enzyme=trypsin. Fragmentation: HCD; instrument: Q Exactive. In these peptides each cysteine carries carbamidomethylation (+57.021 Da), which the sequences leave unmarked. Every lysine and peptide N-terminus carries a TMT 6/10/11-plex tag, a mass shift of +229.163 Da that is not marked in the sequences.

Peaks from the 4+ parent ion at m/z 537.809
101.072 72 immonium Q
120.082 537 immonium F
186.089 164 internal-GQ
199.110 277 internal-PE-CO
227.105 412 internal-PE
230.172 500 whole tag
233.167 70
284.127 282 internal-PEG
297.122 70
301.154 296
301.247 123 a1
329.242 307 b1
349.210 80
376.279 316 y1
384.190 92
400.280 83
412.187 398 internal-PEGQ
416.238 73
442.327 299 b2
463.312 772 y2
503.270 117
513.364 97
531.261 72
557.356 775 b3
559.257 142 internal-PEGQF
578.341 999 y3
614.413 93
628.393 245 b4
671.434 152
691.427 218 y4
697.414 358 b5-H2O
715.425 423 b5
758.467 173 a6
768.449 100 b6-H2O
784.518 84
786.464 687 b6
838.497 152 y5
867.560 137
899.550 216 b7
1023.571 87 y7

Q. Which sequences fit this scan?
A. VLN[Deamidated]ASAIPEGQFIDSK [confident, 99%]